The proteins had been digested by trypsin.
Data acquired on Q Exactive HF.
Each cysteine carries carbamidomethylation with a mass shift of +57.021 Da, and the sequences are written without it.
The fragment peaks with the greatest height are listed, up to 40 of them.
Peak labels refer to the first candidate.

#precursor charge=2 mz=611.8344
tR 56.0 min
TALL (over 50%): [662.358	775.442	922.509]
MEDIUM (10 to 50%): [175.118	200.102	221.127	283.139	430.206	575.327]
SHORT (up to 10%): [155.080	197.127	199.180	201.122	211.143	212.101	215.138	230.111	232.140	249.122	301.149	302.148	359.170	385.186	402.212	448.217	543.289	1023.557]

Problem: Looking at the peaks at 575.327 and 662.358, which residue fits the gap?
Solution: Gap of 87.031 observed, consistent with residue mass 87.032 for serine (S).

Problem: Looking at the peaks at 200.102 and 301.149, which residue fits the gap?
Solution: Gap of 101.047 observed, consistent with residue mass 101.048 for threonine (T).

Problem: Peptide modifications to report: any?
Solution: No, none to report.

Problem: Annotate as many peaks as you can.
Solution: y1+ +R = 175.118, y2+ +G = 232.140, y5+ +PFV = 575.327, y6+ +S = 662.358, y7+ +I = 775.442, y8+ +F = 922.509, y9+ +T = 1023.557, b3+ +AGA = 200.102, b4+ +T = 301.149, b5+ +F = 448.217, b4-H2O+ = 283.139, b5-H2O+ = 430.206, b6-H2O+ = 543.289, internal-IS = 201.122, internal-GAT-H2O = 212.101, internal-TF-CO = 221.127, internal-GAT = 230.111, internal-TF = 249.122

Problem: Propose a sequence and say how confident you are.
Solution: AGATFISPFVGR
Estimated confidence: 0.99
Other candidates: none

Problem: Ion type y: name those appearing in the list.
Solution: y1, y2, y5, y6, y7, y8 and y9.